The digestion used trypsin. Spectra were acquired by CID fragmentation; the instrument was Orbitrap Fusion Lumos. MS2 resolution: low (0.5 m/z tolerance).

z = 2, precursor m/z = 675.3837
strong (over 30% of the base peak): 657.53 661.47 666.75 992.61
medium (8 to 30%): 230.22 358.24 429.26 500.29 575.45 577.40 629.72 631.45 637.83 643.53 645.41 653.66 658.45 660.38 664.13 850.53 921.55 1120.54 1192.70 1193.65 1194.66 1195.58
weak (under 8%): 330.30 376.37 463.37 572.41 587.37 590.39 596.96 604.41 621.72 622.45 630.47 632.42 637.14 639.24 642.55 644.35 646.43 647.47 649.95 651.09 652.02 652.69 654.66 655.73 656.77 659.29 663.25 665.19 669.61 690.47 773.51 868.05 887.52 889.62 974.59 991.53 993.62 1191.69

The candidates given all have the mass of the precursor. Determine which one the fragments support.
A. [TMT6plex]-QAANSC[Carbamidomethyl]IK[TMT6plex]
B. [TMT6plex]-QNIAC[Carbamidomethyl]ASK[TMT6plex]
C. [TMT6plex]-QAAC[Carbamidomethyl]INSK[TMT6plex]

C; [TMT6plex]-QAAC[Carbamidomethyl]INSK[TMT6plex]. Ion types: b and y; matched: 8 for A, 7 for B and 14 for C.

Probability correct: 99%
Marked peaks:
y1 +K[TMT6plex]: 376.37
y2 +S: 463.37
y3 +N: 577.40
y4 +I: 690.47
y5 +C[Carbamidomethyl]: 850.53
y6 +A: 921.55
y7 +A: 992.61
b1 +[TMT6plex]-Q: 358.24
b2 +A: 429.26
b3 +A: 500.29
b4 +C[Carbamidomethyl]: 660.38
b5 +I: 773.51
b6 +N: 887.52
a1: 330.30
precursor-H2O++: 666.75
y7 iso1: 993.62